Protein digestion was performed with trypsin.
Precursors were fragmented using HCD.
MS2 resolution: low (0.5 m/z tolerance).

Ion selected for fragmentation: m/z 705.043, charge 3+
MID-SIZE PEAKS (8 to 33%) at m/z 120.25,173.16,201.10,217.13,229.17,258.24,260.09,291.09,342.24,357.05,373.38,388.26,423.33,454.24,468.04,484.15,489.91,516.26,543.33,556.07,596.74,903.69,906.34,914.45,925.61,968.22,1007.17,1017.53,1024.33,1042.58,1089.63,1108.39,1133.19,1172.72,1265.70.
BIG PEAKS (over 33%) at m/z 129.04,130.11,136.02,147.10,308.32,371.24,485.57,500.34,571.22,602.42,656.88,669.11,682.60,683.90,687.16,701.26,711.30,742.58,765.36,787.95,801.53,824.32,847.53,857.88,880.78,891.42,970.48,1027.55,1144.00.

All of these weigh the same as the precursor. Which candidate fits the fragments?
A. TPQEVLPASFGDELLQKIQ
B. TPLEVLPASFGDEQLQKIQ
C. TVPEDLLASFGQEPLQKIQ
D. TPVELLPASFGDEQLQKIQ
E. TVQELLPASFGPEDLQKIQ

E (TVQELLPASFGPEDLQKIQ). Matched b and y ion counts: 7 for A, 6 for B, 6 for C, 6 for D and 12 for E.

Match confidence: secure
Ions assigned: 120.25 is immonium F, 129.04 is y1-H2O, 147.10 is y1, 173.16 is a2, 201.10 is b2, 260.09 is y2, 388.26 is y3, 516.26 is y4, 543.33 is a5, 571.22 is b5, 970.48 is y8, 1027.55 is y9